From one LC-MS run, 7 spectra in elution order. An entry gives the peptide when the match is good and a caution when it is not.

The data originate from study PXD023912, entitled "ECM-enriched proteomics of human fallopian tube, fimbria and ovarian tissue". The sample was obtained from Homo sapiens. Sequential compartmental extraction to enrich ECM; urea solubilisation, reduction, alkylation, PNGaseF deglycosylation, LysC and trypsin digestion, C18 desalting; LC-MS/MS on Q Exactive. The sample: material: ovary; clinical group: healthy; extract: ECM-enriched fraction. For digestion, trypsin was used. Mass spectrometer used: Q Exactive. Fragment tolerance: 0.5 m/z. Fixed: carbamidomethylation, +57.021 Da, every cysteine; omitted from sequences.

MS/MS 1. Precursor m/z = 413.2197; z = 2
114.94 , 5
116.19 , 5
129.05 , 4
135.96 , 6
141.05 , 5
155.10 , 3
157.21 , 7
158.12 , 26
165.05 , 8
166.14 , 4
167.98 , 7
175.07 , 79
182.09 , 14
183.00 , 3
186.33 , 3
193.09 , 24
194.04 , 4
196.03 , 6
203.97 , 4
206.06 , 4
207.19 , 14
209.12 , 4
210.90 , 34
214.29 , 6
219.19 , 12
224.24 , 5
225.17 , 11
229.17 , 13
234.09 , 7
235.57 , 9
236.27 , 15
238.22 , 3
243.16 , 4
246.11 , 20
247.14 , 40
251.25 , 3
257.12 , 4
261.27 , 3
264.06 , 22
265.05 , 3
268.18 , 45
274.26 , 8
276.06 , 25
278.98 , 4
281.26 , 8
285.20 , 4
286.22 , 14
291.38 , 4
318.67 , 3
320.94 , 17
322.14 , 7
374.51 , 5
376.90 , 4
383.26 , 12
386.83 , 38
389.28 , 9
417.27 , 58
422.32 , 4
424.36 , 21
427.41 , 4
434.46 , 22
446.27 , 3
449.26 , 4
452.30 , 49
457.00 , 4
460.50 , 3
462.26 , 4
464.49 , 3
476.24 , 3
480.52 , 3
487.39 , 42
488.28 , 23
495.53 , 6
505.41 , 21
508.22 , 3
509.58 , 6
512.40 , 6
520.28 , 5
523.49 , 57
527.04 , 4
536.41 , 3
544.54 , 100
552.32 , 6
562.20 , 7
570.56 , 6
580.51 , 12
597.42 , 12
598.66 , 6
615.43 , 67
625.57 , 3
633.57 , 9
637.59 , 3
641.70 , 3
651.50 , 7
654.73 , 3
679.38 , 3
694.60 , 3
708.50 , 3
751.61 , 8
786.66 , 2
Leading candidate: GH(ox)AGLAGAR
Probability: 70%
Measured neutral mass: 824.425 Da
Peaks accounted for:
158.12  y1-NH3
175.07  y1
193.09  b2-H2O
210.90  b2
229.17  y2-NH3
246.11  y2
264.06  b3-H2O
286.22  y3-NH3
452.30  b5
487.39  y5
505.41  b6-H2O
523.49  b6
544.54  y6
580.51  b7
615.43  y7
651.50  b8

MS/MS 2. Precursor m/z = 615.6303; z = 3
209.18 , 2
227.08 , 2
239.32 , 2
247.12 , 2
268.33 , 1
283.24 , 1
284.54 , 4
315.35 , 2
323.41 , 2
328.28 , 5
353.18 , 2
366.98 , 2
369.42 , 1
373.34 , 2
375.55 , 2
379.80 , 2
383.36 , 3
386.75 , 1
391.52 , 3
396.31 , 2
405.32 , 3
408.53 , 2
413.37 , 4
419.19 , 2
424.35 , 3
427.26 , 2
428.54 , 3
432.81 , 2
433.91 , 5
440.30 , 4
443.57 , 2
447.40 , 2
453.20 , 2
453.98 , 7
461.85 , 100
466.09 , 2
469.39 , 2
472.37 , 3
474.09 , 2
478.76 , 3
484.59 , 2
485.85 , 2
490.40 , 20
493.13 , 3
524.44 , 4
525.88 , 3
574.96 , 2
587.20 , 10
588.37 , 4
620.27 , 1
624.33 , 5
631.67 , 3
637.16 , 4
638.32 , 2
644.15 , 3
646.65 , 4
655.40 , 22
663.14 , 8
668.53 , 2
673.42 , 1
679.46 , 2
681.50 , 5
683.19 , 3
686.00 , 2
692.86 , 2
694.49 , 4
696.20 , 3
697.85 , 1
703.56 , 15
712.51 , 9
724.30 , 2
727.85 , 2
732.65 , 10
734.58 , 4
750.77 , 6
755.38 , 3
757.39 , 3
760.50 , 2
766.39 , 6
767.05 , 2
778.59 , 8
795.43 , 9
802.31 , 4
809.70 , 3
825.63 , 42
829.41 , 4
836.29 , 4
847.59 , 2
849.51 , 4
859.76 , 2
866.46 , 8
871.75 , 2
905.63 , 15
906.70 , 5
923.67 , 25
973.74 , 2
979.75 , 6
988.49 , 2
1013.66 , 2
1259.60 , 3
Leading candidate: VGP(ox)P(ox)GPSGNAGPP(ox)GPP(ox)GP(ox)AGK
Probability: 45%
Next best: VGP(ox)P(ox)GPSGNAGPP(ox)GP(ox)P(ox)GPAGK (15%)
Measured neutral mass: 1843.869 Da
Peaks accounted for (top candidate):
383.36  b4
433.91  b10^2
440.30  b5
461.85  y10^2
490.40  y11^2
525.88  y12^2
587.20  b14-H2O^2
624.33  b7
655.40  y7
681.50  b8
703.56  y16^2
712.51  y8
795.43  b9
825.63  y9
866.46  b10
905.63  b11-H2O or y10-NH3
923.67  b11
979.75  y11

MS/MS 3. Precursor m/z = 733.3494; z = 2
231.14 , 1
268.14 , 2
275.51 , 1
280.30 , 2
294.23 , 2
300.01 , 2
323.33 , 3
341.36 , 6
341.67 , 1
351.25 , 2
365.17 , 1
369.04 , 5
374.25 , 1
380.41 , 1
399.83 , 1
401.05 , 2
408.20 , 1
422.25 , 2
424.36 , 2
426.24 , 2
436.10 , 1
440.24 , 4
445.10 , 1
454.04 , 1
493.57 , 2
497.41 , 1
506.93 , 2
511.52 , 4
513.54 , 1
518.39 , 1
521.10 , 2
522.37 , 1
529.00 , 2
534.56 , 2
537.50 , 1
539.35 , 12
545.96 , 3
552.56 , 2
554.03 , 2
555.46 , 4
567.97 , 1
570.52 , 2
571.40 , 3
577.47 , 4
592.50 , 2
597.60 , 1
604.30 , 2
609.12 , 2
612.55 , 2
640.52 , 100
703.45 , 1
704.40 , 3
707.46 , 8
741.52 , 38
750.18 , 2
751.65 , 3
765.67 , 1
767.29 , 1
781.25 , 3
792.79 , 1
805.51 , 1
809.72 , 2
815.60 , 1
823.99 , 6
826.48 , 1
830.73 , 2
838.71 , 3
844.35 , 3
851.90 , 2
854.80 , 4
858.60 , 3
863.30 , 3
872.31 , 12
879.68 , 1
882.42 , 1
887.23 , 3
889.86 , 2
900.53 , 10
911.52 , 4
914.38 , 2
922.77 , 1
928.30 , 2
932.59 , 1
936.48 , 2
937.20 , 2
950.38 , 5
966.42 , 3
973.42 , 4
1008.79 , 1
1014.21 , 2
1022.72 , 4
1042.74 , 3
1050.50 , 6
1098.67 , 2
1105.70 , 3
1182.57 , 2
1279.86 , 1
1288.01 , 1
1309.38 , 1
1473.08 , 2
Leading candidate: GEP(ox)GPTGLP(ox)GPP(ox)GER
Probability: 35%
Next best: GEPGP(ox)TGLP(ox)GPP(ox)GER (20%); GEP(ox)GPTGLP(ox)GP(ox)PGER (10%)
Measured neutral mass: 1464.684 Da
Peaks accounted for (top candidate):
506.93  y10^2
571.40  y5
640.52  y13^2
707.46  b8-H2O
741.52  y7
838.71  b9
911.52  y9
1105.70  b12

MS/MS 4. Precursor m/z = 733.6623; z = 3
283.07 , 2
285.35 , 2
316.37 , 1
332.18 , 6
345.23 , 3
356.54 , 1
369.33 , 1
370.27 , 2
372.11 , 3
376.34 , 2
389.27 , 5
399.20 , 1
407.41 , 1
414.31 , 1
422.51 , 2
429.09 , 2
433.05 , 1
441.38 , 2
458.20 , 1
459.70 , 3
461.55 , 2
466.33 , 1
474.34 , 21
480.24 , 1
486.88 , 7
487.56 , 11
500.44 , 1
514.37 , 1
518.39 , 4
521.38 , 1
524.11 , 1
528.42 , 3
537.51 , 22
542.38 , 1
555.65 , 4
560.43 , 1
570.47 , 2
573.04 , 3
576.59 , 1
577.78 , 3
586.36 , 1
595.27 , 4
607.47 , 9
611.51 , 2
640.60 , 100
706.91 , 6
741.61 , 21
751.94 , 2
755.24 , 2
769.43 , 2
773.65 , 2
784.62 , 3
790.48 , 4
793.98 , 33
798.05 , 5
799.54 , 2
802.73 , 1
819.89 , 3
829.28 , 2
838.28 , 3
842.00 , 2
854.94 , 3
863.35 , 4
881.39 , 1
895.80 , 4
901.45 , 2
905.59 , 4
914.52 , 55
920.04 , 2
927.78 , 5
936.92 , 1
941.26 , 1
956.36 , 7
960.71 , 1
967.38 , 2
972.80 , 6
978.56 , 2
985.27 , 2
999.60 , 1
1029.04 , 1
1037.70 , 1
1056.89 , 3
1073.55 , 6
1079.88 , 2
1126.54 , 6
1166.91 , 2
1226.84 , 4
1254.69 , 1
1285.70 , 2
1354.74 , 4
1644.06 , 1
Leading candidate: no confident match
Measured neutral mass: 2197.965 Da

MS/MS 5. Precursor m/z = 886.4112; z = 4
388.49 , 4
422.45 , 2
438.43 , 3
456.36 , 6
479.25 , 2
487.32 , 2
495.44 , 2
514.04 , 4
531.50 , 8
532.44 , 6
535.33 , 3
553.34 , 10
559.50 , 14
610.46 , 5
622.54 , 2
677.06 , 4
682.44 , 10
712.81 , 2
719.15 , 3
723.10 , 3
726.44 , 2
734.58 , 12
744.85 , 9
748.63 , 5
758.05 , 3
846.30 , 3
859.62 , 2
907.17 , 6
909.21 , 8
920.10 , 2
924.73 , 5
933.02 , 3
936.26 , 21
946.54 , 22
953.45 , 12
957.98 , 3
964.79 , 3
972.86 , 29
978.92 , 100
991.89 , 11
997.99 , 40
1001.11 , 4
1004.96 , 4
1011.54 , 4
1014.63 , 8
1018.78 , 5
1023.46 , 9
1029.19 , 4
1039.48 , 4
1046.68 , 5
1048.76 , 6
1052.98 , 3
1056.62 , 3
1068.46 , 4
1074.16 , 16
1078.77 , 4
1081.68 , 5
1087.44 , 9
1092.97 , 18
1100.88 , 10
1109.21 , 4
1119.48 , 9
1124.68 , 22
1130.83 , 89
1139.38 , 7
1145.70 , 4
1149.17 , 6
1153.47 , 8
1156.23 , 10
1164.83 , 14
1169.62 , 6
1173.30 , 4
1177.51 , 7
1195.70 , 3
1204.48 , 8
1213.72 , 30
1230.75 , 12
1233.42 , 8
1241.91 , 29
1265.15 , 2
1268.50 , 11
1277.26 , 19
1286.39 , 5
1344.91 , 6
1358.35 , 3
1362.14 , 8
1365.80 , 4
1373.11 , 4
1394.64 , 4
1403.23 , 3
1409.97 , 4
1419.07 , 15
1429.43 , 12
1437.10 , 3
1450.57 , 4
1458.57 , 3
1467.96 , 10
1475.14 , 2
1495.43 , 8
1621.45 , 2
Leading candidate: GPP(ox)GPMGPP(ox)GLAGPP(ox)GESGREGAPGAEGSP(ox)GRDGSP(ox)GAK
Probability: 55%
Measured neutral mass: 3541.616 Da
Peaks accounted for:
535.33  b6-H2O
553.34  b6
559.50  y12^2
610.46  b7
946.54  y31^3
978.92  y32^3
1001.11  b22^2
1149.17  b26^2
1164.83  y25^2
1213.72  b27^2
1241.91  y27^2 or b28^2
1277.26  y28^2
1419.07  y31^2

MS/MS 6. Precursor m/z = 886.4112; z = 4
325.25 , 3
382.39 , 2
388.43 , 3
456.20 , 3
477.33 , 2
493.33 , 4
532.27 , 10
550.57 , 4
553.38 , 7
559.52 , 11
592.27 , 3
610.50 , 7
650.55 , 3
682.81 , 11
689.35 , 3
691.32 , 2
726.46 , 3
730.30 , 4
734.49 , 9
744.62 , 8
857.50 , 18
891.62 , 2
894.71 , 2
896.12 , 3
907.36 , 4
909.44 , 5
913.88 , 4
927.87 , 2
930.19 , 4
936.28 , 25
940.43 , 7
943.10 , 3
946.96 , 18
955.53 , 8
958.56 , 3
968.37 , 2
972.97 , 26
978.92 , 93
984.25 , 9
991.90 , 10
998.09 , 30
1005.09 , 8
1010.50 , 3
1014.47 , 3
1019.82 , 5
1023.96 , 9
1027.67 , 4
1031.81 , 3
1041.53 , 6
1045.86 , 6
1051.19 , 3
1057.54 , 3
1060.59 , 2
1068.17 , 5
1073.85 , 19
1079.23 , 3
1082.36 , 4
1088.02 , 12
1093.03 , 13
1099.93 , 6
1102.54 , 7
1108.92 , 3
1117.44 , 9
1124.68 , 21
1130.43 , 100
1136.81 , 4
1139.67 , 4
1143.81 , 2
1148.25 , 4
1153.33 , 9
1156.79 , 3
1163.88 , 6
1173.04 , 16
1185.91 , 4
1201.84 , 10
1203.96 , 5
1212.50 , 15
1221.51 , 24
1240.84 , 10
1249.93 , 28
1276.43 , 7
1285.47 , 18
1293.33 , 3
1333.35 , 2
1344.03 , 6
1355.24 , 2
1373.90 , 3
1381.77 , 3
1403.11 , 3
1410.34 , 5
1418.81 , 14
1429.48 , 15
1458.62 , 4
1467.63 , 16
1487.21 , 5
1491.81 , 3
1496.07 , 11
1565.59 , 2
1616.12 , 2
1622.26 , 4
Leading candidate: GP(ox)PGPMGPPGLAGPP(ox)GESGREGAP(ox)GAEGSP(ox)GRDGSP(ox)GAK
Probability: 35%
Next best: GPP(ox)GPMGPPGLAGP(ox)PGESGREGAP(ox)GAEGSP(ox)GRDGSP(ox)GAK (35%)
Measured neutral mass: 3541.616 Da
Peaks accounted for (top candidate):
325.25  b4
532.27  y6
553.38  b6
559.52  y12^2
592.27  b7-H2O
689.35  b8-H2O
744.62  y24^3 or y16^2
955.53  y10-H2O or b21-H2O^2
984.25  b22-H2O^2
1060.59  y11
1073.85  y35^3
1102.54  b13
1117.44  y12
1212.50  y26-NH3^2 or y26-H2O^2
1221.51  y26^2
1240.84  y27-H2O^2
1249.93  y27^2
1285.47  y28^2 or b29^2
1418.81  y31^2
1467.63  y32^2
1496.07  y33^2

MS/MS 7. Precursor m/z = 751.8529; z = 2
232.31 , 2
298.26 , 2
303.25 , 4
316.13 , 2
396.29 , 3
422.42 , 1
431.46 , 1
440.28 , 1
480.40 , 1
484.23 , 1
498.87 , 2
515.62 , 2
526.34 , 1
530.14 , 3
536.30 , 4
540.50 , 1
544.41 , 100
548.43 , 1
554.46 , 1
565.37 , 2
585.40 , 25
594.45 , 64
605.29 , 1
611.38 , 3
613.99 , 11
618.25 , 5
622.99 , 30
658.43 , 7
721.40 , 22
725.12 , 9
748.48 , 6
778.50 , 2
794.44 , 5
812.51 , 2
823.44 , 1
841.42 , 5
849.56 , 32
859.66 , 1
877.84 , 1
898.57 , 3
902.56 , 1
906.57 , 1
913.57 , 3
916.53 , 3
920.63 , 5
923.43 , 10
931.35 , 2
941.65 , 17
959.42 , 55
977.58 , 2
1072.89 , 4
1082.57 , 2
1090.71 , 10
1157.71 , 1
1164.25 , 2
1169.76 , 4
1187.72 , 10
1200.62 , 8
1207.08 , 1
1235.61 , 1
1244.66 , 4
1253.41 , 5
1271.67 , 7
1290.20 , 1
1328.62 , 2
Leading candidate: unknown
Measured neutral mass: 1501.691 Da